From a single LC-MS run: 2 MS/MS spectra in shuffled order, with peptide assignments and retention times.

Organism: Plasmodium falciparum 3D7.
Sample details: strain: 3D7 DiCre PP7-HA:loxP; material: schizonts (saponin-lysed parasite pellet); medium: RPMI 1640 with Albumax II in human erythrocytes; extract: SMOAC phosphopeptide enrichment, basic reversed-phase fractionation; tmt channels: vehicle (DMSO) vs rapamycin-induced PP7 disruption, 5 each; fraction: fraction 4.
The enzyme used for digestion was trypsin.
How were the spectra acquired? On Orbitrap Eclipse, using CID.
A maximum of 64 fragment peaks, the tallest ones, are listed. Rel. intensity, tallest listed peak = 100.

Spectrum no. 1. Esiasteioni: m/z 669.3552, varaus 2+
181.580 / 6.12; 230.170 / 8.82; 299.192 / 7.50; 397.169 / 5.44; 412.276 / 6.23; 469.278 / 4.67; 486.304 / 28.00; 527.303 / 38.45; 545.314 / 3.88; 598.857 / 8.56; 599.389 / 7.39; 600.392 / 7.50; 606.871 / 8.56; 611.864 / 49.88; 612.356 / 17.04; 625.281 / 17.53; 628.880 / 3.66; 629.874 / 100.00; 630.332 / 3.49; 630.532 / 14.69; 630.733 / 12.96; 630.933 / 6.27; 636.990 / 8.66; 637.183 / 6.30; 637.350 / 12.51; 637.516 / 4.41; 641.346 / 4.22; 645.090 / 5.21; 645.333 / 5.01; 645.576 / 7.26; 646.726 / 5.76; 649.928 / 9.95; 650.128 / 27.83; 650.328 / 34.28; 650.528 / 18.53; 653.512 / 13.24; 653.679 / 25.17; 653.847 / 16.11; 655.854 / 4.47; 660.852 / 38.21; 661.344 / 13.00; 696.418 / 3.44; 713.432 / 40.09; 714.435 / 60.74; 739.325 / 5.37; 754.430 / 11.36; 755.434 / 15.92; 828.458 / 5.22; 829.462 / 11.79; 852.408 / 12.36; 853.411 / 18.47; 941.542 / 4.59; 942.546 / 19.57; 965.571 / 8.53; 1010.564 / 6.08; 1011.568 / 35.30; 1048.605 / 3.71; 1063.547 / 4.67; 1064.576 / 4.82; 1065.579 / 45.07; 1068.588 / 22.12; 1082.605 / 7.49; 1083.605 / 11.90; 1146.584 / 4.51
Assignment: [+229.1629]-S[+79.9663]IDNLPITR, secure, 99%
Interpreted peaks:
181.580 / 6.12 = unknown; 230.170 / 8.82 = whole tag; 299.192 / 7.50 = unknown; 397.169 / 5.44 = b1; 412.276 / 6.23 = b2-98; 469.278 / 4.67 = y4-17; 486.304 / 28.00 = y4; 527.303 / 38.45 = b3-98; 545.314 / 3.88 = unknown; 598.857 / 8.56 = unknown; 599.389 / 7.39 = y5; 600.392 / 7.50 = unknown; 606.871 / 8.56 = unknown; 611.864 / 49.88 = unknown; 612.356 / 17.04 = unknown; 625.281 / 17.53 = b3; 628.880 / 3.66 = unknown; 629.874 / 100.00 = unknown; 630.332 / 3.49 = unknown; 630.532 / 14.69 = unknown; 630.733 / 12.96 = unknown; 630.933 / 6.27 = unknown; 636.990 / 8.66 = unknown; 637.183 / 6.30 = unknown; 637.350 / 12.51 = unknown; 637.516 / 4.41 = unknown; 641.346 / 4.22 = b4-98; 645.090 / 5.21 = unknown; 645.333 / 5.01 = unknown; 645.576 / 7.26 = unknown; 646.726 / 5.76 = unknown; 649.928 / 9.95 = unknown; 650.128 / 27.83 = unknown; 650.328 / 34.28 = unknown; 650.528 / 18.53 = unknown; 653.512 / 13.24 = unknown; 653.679 / 25.17 = unknown; 653.847 / 16.11 = unknown; 655.854 / 4.47 = unknown; 660.852 / 38.21 = unknown; 661.344 / 13.00 = unknown; 696.418 / 3.44 = unknown; 713.432 / 40.09 = y6; 714.435 / 60.74 = unknown; 739.325 / 5.37 = b4; 754.430 / 11.36 = b5-98; 755.434 / 15.92 = unknown; 828.458 / 5.22 = y7; 829.462 / 11.79 = unknown; 852.408 / 12.36 = b5; 853.411 / 18.47 = unknown; 941.542 / 4.59 = y8; 942.546 / 19.57 = unknown; 965.571 / 8.53 = unknown; 1010.564 / 6.08 = unknown; 1011.568 / 35.30 = unknown; 1048.605 / 3.71 = unknown; 1063.547 / 4.67 = unknown; 1064.576 / 4.82 = unknown; 1065.579 / 45.07 = unknown; 1068.588 / 22.12 = unknown; 1082.605 / 7.49 = unknown; 1083.605 / 11.90 = unknown; 1146.584 / 4.51 = unknown
Elution time: 83.3 minutes

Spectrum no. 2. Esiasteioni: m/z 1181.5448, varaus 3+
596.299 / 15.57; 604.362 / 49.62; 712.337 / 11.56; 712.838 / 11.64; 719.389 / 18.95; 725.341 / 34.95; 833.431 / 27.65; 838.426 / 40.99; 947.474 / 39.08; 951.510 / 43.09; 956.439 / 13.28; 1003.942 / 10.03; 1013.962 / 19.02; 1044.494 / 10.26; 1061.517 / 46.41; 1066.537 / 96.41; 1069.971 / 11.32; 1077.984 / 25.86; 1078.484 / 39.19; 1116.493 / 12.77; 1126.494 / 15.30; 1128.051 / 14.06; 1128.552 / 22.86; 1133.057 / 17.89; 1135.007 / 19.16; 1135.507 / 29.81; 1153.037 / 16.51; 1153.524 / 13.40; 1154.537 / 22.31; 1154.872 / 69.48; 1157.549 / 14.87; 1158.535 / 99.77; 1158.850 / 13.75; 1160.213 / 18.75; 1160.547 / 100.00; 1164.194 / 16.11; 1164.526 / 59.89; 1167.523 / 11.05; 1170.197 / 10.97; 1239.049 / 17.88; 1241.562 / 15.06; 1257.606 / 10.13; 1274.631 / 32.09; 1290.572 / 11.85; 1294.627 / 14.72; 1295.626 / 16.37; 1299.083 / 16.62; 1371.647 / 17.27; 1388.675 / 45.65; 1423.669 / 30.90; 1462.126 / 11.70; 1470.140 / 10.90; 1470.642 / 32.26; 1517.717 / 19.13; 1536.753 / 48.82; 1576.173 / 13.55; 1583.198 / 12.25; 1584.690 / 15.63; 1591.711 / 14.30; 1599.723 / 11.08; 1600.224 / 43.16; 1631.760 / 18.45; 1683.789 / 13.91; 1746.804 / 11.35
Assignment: [+229.1629]-DNHEILDNNEIM[+15.9949]NNNENVNNNNDNNK[+229.1629], secure, 99%
Interpreted peaks:
596.299 / 15.57 = b3; 604.362 / 49.62 = y3; 712.337 / 11.56 = b10^2; 712.838 / 11.64 = b10^2 isotope; 719.389 / 18.95 = y4; 725.341 / 34.95 = b4; 833.431 / 27.65 = y5; 838.426 / 40.99 = b5; 947.474 / 39.08 = y6; 951.510 / 43.09 = b6; 956.439 / 13.28 = b14^2; 1003.942 / 10.03 = y15^2; 1013.962 / 19.02 = unknown; 1044.494 / 10.26 = y7-17; 1061.517 / 46.41 = y7; 1066.537 / 96.41 = b7; 1069.971 / 11.32 = unknown; 1077.984 / 25.86 = b16^2; 1078.484 / 39.19 = b16^2 isotope; 1116.493 / 12.77 = y17-17^2; 1126.494 / 15.30 = b17-17^2; 1128.051 / 14.06 = unknown; 1128.552 / 22.86 = unknown; 1133.057 / 17.89 = unknown; 1135.007 / 19.16 = b17^2; 1135.507 / 29.81 = b17^2 isotope; 1153.037 / 16.51 = unknown; 1153.524 / 13.40 = unknown; 1154.537 / 22.31 = unknown; 1154.872 / 69.48 = unknown; 1157.549 / 14.87 = y8-18; 1158.535 / 99.77 = y8-17; 1158.850 / 13.75 = unknown; 1160.213 / 18.75 = p-64^3; 1160.547 / 100.00 = unknown; 1164.194 / 16.11 = unknown; 1164.526 / 59.89 = unknown; 1167.523 / 11.05 = unknown; 1170.197 / 10.97 = unknown; 1239.049 / 17.88 = y19^2; 1241.562 / 15.06 = b19^2; 1257.606 / 10.13 = y9-17; 1274.631 / 32.09 = y9; 1290.572 / 11.85 = unknown; 1294.627 / 14.72 = b9; 1295.626 / 16.37 = b9 isotope; 1299.083 / 16.62 = unknown; 1371.647 / 17.27 = y10-17; 1388.675 / 45.65 = y10; 1423.669 / 30.90 = b10; 1462.126 / 11.70 = unknown; 1470.140 / 10.90 = b23^2; 1470.642 / 32.26 = b23^2 isotope; 1517.717 / 19.13 = y11; 1536.753 / 48.82 = b11; 1576.173 / 13.55 = unknown; 1583.198 / 12.25 = unknown; 1584.690 / 15.63 = unknown; 1591.711 / 14.30 = unknown; 1599.723 / 11.08 = y25^2; 1600.224 / 43.16 = unknown; 1631.760 / 18.45 = y12; 1683.789 / 13.91 = b12; 1746.804 / 11.35 = unknown
Elution time: 62.5 minutes